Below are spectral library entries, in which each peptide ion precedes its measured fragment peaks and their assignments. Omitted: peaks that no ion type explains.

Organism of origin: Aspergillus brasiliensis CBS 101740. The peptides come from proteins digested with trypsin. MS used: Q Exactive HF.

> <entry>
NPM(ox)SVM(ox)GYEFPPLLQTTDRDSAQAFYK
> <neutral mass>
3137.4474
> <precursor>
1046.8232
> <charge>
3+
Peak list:
#1 235.0751	5 [M(ox)S internal]
#2 245.0950	10 [PM(ox) internal]
#3 295.1397	8 [b3-CH4SO+]
#4 310.1749	19 [y2+]
#5 314.1171	4 [PM(ox)S-H2O internal]
#6 332.1253	6 [PM(ox)S internal]
#7 334.1415	7 [M(ox)SV internal]
#8 341.1270	7 [b3-H2O+]
#9 342.1106	6 [b3-NH3+]
#10 350.1352	4 [GYE internal]
#11 359.1374	13 [b3+]
#12 428.1584	12 [b4-H2O+]
#13 429.1470	5 [b4-NH3+]
#14 446.1730	8 [b4+]
#15 457.2431	9 [y3+]
#16 497.1709	5 [M(ox)GYE internal]
#17 527.2257	17 [b5-H2O+]
#18 528.2839	7 [y4+]
#19 692.2718	7 [b6+]
#20 814.4004	6 [y7+]
#21 927.4733	6 [y16++]
#22 967.4773	10 [y17-NH3++]
#23 975.9998	100 [y17++]
#24 1041.1598	4 [p-NH3+++]
#25 1049.5286	28 [y18++]
#26 1085.5355	11 [y9+]
#27 1105.0421	6 [y19-H2O++]
#28 1114.0449	18 [y19++]
#29 1188.4655	5 [b10+]
#30 1195.5790	12 [y20++]
#31 1224.0918	32 [y21++]
#32 1265.6121	20 [y22-CH4SO++]
#33 1297.6066	19 [y22++]
#34 1347.1520	5 [y23++]
#35 1390.6593	9 [y24++]
#36 1402.6338	8 [y12+]
#37 1513.6943	4 [y13-NH3+]
#38 1530.6913	7 [y13+]
#39 1643.7911	7 [y14+]
#40 1853.9188	13 [y16+]
#41 1951.0183	22 [y17+]
Confidence: almost certain